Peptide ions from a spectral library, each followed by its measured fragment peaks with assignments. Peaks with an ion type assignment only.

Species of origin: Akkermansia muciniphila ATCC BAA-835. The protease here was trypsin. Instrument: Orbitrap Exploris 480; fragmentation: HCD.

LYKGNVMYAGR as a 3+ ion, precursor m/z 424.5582
104.053	36	imm M
136.076	28	imm Y
158.093	4	y1-NH3
175.119	9	y1
207.112	3	int YA-CO
215.114	5	y2-NH3
232.140	8	y2
233.622	3	y4++
235.107	3	int YA
249.159	6	a2
271.140	4	int GNV
277.155	2	b2
286.151	4	y3-NH3
292.166	2	int YK
300.166	1	int KGN
303.177	31	y3
399.235	8	int KGNV
449.215	4	y4-NH3
462.271	2	b4
466.241	100	y4
489.744	2	y9-NH3++
498.257	7	y9++
559.287	3	b5-NH3
576.314	12	b5
579.789	5	y10++
597.281	26	y5
647.386	5	a6
658.359	4	b6-NH3
675.382	30	b6
696.351	2	y6
806.428	3	b7
867.414	13	y8
Chance of being right: 0.99